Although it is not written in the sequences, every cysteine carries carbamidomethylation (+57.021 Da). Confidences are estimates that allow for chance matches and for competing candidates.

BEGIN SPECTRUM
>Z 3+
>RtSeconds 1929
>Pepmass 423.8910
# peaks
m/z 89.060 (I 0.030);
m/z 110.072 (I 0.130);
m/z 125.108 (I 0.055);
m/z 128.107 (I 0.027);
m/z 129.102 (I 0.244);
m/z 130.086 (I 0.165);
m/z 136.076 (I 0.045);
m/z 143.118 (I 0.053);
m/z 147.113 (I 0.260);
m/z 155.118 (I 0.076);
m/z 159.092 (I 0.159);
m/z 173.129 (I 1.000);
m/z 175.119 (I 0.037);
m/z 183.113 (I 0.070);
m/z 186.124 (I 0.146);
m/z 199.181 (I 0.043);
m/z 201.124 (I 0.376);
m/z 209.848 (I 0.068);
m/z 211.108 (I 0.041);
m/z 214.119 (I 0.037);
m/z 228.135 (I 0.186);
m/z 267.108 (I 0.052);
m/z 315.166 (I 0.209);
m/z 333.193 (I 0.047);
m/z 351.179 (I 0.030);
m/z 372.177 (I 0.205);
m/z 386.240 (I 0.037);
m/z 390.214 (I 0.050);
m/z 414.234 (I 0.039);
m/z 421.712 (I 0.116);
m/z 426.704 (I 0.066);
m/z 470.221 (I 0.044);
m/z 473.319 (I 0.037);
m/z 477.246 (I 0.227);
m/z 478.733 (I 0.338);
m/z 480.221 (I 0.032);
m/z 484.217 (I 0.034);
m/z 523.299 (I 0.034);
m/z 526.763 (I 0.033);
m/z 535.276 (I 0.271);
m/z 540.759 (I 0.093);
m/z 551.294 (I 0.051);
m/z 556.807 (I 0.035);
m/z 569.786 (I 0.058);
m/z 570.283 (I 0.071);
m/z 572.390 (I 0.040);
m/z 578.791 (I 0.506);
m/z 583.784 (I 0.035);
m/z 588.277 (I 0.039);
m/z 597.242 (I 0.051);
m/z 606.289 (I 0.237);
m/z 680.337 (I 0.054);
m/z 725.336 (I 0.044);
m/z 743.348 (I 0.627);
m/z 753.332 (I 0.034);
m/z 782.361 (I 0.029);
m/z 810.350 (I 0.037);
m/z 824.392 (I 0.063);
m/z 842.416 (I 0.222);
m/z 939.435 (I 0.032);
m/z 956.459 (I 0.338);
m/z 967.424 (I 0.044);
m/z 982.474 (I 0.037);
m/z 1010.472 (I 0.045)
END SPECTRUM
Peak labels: y1 +K (147.11); y2 +W (333.19); y3 +G (390.21); y4 +S (477.25); y5 +E (606.29); y6 +H (743.35); y6^2 (372.18); y7 +V (842.42); y7^2 (421.71); y8 +N (956.46); y8^2 (478.73); y9^2 +L (535.28); y10^2 +S (578.79); b2 +LS (201.12); y1-H2O (129.10); y1-NH3 (130.09); y5-H2O (588.28); y6-H2O (725.34); y8-NH3 (939.44); y8-NH3^2 (470.22); y9-NH3^2 (526.76); y10-H2O^2 (569.79); y10-NH3^2 (570.28); b2-H2O (183.11); a2 (173.13); internal NV-CO (186.12); internal NV (214.12); internal LN (228.14); internal HE (267.11); internal SLN (315.17); internal NVH (351.18); internal SLNV (414.23); internal NVHE (480.22); imm. H (110.07); imm. W (159.09)
Best hit: LSLNVHESGWK - secure
Monoisotopic mass: 1268.6513 Da; Precursor mass error: -0.1 ppm; Share of listed intensity explained: 83%; Bond coverage: 10 of 10; Protein match: Phosphoribosyltransferase (H16_A2353, Q0K973)

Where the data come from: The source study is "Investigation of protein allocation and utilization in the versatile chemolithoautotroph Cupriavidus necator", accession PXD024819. The material is from Cupriavidus necator H16. The study asks how the chemolithoautotroph Cupriavidus necator H16 allocates its proteome across growth conditions. Cells were grown in chemostats limited by fructose, formate, succinate or ammonium, with the dilution (growth) rate raised stepwise from 0.05 to 0.25 per hour. Steady-state proteomes were quantified label-free and used to constrain a resource balance analysis model. Experimental condition: strain: H16 (DSM 428); genome: GCA_000009285.2; material: whole cells; setting: chemostat steady state; medium: minimal medium, ammonium limitation (fructose carbon source); dilution rate: 0.25 per hour. Proteolytic enzyme: trypsin. Acquired on Q Exactive HF with HCD.